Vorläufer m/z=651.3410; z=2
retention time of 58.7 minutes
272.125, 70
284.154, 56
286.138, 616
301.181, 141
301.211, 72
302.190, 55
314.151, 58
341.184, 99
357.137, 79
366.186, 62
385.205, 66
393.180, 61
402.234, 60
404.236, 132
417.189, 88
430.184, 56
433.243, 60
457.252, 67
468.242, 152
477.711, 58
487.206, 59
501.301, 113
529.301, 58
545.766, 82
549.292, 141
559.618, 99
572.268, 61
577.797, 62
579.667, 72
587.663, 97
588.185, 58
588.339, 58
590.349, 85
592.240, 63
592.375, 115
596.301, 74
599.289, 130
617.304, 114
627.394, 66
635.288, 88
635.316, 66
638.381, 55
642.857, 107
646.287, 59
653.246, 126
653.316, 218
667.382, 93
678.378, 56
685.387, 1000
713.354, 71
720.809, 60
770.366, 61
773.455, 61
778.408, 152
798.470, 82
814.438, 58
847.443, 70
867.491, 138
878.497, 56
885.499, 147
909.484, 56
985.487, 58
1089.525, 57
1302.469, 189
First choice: LGDMSLPSVTPGK, 0.99
Mods: none
Chemical formula: C56H96N14O19S
Share of listed intensity explained: 36%
Cleavages seen: 7 of 12
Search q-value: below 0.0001
Source protein: Glutamate dehydrogenase (SAMN05444388_109105, A0A1M5S2S7)
Residues: 168-180
Protein's organism: Flavobacterium johnsoniae
Precursor neutral mass: 1300.667 Da
Order not shown by the fragments: L1-D3, T10-K13
Peak annotations: {"y7": 685.387, "b3": 286.138, "y9": 885.499, "y9-H2O": 867.491, "b6-H2O": 599.289, "y5": 501.301, "y7-H2O": 667.382, "y8": 798.470, "y4-NH3": 385.205, "y4": 402.234, "y6": 588.339}

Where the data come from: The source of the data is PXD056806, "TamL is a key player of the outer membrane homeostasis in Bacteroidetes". Origin (species): Flavobacterium johnsoniae. Protein cleavage by trypsin. The instrument in this experiment was timsTOF Pro.